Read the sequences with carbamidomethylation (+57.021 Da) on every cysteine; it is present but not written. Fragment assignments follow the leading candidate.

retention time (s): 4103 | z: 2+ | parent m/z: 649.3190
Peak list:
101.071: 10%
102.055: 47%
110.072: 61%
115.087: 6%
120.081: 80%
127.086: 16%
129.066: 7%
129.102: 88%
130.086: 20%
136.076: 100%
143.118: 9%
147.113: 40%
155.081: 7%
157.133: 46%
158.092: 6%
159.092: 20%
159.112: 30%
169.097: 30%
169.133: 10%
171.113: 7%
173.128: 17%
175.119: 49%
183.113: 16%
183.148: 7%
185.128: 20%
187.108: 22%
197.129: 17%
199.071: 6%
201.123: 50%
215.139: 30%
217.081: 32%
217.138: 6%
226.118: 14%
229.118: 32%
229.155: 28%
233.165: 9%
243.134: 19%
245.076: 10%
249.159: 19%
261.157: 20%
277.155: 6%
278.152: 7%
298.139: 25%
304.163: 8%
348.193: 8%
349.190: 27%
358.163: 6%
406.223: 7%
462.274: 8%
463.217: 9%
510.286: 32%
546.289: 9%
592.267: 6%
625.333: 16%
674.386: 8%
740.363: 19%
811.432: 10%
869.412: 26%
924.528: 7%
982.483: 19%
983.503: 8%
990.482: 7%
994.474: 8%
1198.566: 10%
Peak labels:
* 102.055 = E immonium
* 129.102 = y1-H2O
* 130.086 = y1-NH3
* 136.076 = Y immonium
* 147.113 = y1
* 159.112 = a2
* 169.097 = b2-H2O
* 187.108 = b2
* 278.152 = y2
* 298.139 = b3-H2O
* 348.193 = int. YLA
* 349.190 = y3
* 358.163 = int. LED
* 462.274 = y4
* 463.217 = int. DYLA
* 625.333 = y5
* 740.363 = y6
* 869.412 = y7
* 982.483 = y8
* 1198.566 = y10
Candidate peptides:
1. VSELEDYLAMK (99%)
Calculated mass: 1296.6272 Da; Mass error: -2.9 ppm; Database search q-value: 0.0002; Protein: CAP-Gly domain-containing protein (DPMN_007146, A0A9D4MVN1); Position in protein: 610-620

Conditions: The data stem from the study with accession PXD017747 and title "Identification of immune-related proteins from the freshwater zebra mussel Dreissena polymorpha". The sample derives from Dreissena polymorpha. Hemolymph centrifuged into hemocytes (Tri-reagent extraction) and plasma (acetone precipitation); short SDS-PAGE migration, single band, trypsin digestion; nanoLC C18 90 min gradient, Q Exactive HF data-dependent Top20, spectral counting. The enzyme used for digestion was trypsin. Instrument of acquisition: Q Exactive HF.